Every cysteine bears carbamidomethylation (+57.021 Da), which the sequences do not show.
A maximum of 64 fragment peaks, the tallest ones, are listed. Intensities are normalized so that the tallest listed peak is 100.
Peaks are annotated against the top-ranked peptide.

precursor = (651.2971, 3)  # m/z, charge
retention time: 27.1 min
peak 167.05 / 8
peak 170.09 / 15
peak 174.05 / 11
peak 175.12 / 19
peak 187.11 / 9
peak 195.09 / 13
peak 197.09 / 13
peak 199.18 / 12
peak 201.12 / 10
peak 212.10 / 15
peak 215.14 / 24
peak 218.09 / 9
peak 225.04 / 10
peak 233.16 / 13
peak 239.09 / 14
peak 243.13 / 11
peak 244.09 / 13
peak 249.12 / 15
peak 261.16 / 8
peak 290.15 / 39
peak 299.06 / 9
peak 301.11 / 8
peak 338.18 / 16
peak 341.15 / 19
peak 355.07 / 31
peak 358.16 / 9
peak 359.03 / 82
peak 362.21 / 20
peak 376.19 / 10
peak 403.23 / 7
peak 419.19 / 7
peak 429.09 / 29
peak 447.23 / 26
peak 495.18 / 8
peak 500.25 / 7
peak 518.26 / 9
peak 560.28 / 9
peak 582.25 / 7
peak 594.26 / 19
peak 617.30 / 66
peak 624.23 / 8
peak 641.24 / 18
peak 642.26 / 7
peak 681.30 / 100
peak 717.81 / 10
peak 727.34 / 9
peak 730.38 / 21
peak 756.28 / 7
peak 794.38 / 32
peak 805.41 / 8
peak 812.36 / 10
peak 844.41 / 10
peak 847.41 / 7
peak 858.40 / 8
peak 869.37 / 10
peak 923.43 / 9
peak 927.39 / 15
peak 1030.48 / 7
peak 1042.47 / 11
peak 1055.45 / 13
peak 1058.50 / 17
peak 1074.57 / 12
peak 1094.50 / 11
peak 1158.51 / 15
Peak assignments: 175.12: y(1), 376.19: y(3), 447.23: y(4), 594.26: y(5), 681.30: y(6), 341.15: y(6)^2, 794.38: y(7), 923.43: y(8), 1094.50: y(10), 717.81: y(13)^2, 290.15: b(2), 403.23: b(3), 518.26: b(4), 858.40: b(7), 1158.51: b(10), 617.30: y(6)-CH4SO, 500.25: b(4)-H2O, 301.11: int NEG, 419.19: int W[+3.9949]LD
Candidate: VW[+3.9949]LDPNEGNEISM[+15.9949]ANSR (90%)
Modifications: oxidation to kynurenine on W2 and oxidation on M13; Molecular formula: C80H126N24O31S; Theoretical neutral mass: 1950.8742 Da; Precursor error: -2.4 ppm; Intensity explained: 40%; Backbone bonds with an ion: 11 of 16; Residues the ladder does not order: V1-W2, P5-E7, G8-N9, N15-S16

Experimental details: The sample comes from Nicotiana benthamiana. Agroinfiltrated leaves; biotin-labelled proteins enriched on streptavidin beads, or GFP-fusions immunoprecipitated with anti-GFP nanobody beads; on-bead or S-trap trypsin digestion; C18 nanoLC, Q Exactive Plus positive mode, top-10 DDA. The sample: material: leaf; treatment: biotin labelling; time: 30 min; extract: streptavidin enrichment of biotinylated proteins. Cleavage enzyme: trypsin. Dissociation method: HCD.